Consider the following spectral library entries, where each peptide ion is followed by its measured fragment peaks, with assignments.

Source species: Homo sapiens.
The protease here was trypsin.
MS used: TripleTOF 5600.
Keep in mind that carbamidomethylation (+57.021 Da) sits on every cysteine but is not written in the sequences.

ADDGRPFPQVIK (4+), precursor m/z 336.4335
84.076 <17.7>
86.093 <26.7>
120.077 <11.3>
129.099 <11.3>
130.085 <28.4> [y1-NH3]
143.112 <20.9>
147.103 <15.3>
147.115 <17.3> [y1]
159.072 <13.2>
171.108 <11.5>
185.165 <18.0>
187.065 <13.2>
214.127 <11.3>
242.183 <13.4>
260.190 <38.4>
260.201 <42.2> [y2]
264.144 <11.3>
270.185 <13.4>
288.203 <9.4>
302.093 <9.4> [b3]
306.638 <9.4> [b6^2]
329.164 <18.8>
359.250 <15.4>
359.267 <23.0> [y3]
360.263 <12.3>
366.180 <70.6>
373.212 <11.3>
380.177 <60.2> [b7^2]
383.277 <13.2>
426.192 <20.8>
429.208 <9.9>
430.223 <15.1>
430.278 <15.6>
431.259 <10.0>
437.726 <13.2>
443.255 <9.7>
458.247 <20.7>
470.300 <100.0> [y4-NH3]
471.295 <17.5>
471.320 <16.9>
484.309 <19.0>
487.324 <13.2> [y4]
502.309 <19.0>
502.331 <32.4>
515.213 <25.2> [b5]
515.234 <21.2>
521.315 <11.8> [y9^2]
527.290 <9.4>
545.286 <40.1>
550.354 <16.9>
558.262 <11.8>
572.322 <9.4>
573.285 <32.4>
660.309 <9.4>
661.311 <11.3>
688.355 <11.4>
731.330 <19.9>
731.388 <15.6>
759.325 <36.0>
759.352 <36.4> [b7]
759.380 <16.9>
760.366 <9.9>
798.396 <14.7>
Posterior probability: 99%